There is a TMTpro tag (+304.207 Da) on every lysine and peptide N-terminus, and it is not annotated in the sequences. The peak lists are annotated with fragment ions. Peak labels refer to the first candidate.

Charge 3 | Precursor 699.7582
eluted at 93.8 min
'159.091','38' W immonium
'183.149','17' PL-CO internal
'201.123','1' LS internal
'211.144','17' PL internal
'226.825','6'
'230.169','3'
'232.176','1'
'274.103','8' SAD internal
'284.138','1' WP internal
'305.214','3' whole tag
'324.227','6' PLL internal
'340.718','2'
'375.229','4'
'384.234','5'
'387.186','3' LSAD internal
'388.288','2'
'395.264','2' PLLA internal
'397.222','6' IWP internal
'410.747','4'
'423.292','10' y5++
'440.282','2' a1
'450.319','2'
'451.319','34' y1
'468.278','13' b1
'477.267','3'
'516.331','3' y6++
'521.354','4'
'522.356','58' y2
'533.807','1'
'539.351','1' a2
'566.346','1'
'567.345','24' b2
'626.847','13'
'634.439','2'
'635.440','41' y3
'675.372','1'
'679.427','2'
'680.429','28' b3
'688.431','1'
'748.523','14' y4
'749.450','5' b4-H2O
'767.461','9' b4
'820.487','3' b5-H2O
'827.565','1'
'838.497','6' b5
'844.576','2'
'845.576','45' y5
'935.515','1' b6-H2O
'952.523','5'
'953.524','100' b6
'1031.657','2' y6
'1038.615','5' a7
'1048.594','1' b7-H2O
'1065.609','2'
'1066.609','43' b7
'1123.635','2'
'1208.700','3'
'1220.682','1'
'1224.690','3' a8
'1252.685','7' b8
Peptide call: YVLSADIWPLLAK (secure, 99%)
Molecular formula: C89[13C]14H163N17[15N]4O24 | Error: -0.2 ppm | Explained intensity: 88% | Bond coverage: 12 of 12

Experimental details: The protease here was trypsin. Acquisition was done on Orbitrap Fusion Lumos.